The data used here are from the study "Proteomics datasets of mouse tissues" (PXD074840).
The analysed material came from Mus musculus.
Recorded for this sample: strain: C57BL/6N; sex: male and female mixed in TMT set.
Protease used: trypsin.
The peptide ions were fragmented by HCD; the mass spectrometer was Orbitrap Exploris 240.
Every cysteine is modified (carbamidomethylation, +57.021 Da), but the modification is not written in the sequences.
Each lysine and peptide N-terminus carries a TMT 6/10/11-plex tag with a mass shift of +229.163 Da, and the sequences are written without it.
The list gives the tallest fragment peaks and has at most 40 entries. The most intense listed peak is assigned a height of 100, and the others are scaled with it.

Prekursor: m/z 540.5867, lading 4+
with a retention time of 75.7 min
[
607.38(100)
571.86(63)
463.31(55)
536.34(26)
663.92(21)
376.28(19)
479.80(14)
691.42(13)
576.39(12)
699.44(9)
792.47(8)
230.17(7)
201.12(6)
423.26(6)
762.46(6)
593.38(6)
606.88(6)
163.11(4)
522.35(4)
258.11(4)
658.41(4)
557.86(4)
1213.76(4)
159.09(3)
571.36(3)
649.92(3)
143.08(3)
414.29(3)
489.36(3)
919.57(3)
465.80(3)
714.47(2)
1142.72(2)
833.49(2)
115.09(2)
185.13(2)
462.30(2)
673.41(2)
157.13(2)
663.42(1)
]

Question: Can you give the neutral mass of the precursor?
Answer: Take the m/z, subtract 1.00728, multiply what remains by 4, and you get 2158.318 Da.

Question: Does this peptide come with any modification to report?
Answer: No, none.

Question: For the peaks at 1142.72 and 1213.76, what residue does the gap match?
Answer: Observed difference: 71.04. Matching residue: alanine (A). Residue mass: 71.04.

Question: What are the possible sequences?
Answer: EKEILAAIAADLSK
Confidence: firm

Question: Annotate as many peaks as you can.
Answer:
m/z 376.28: y1
m/z 463.31: y2
m/z 576.39: y3
m/z 691.42: y4
m/z 762.46: y5
m/z 833.49: y6
m/z 423.26: b3^2+
m/z 479.80: b4^2+
m/z 536.34: b5^2+
m/z 1142.72: b6
m/z 571.86: b6^2+
m/z 1213.76: b7
m/z 607.38: b7^2+
m/z 663.92: b8^2+
m/z 699.44: b9^2+
m/z 792.47: b11^2+
m/z 673.41: y4-H2O
m/z 115.09: internal-AA-CO
m/z 143.08: internal-AA
m/z 157.13: internal-LA-CO
m/z 185.13: internal-LA
m/z 201.12: internal-LS
m/z 258.11: internal-AAD
m/z 230.17: intact tag

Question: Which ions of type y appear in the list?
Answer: y1, y2, y3, y4, y5 and y6.

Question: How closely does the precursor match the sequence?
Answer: The calculated value is m/z 540.5868, and the resulting error is -0.2 ppm.